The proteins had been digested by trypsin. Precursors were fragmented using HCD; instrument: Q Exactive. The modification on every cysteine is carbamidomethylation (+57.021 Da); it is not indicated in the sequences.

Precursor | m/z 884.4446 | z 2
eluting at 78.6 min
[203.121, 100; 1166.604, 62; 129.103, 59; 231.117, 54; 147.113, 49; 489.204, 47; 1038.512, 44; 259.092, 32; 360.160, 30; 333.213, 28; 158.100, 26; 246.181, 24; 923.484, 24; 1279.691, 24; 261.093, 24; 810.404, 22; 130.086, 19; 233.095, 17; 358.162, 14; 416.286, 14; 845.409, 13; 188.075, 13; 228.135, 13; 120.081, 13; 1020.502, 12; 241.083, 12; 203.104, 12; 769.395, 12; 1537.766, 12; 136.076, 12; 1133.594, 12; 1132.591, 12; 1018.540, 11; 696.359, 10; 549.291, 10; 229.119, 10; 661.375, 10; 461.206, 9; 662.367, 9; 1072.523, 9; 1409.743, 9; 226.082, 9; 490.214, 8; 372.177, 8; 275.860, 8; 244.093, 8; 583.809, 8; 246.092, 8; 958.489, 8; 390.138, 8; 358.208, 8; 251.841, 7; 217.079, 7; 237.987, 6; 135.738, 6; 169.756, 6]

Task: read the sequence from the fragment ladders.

The precursor has m/z 884.4446 and charge 2+, which gives a neutral mass of 1766.875 Da.

y ladder (C-terminus first), start = water + proton (19.018):
y1 147.113: +128.095 = K
y2 246.181: +99.068 = V
y3 333.213: +87.032 = S
y5 549.291: +216.078 = tentatively D + T, or E + S, order unknown
y6 696.359: +147.068 = F
y7 810.404: +114.045 = N
y8 923.484: +113.080 = L/I
y9 1038.512: +115.028 = D
y10 1166.604: +128.092 = K
y11 1279.691: +113.087 = L/I
y13 1537.766: +258.075 = a mass that would fit E + E
Gap between the last y ion and the whole peptide (MH+): 230.12 = tentatively M + V, order unknown

Take a proton (1.007) as the start and read the b series from the N-terminus:
b2 231.117: +230.110 = tentatively E + T, or M + V, order unknown
b3 360.160: +129.043 = E
b4 489.204: +129.044 = E
b? 845.409: +356.205 = a stretch of undetermined residues
b? 958.489: +113.080 = L/I
b? 1072.523: +114.034 = N

Sequence with mass gaps: (230.110 Da)EELKDLNF(216.078 Da)SVK. Leu and Ile weigh the same, so both are written L.

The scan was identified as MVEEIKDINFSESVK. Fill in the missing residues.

Gap 230.110 -> MV (230.109)
Gap 216.078 -> SE (216.075)
The whole peptide comes to 1766.876 Da, against 1766.875 measured.

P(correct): 99%
Ions assigned: {"imm. F": 120.081, "y(1)-H2O+": 129.103, "y(1)-NH3+": 130.086, "y(1)+": 147.113, "a(2)+": 203.121, "internal IN": 228.135, "internal VE": 229.119, "b(2)+": 231.117, "internal EE-H2O": 241.083, "y(2)+": 246.181, "internal EE": 259.092, "y(3)+": 333.213, "internal VEE": 358.162, "b(3)+": 360.160, "internal EEI": 372.177, "a(4)+": 461.206, "b(4)+": 489.204, "y(5)+": 549.291, "y(10)++": 583.809, "y(6)+": 696.359, "y(13)++": 769.395, "y(7)+": 810.404, "b(7)+": 845.409, "y(8)+": 923.484, "b(8)+": 958.489, "y(9)-H2O+": 1020.502, "y(9)+": 1038.512, "b(9)+": 1072.523, "y(10)+": 1166.604, "y(11)+": 1279.691, "y(13)+": 1537.766}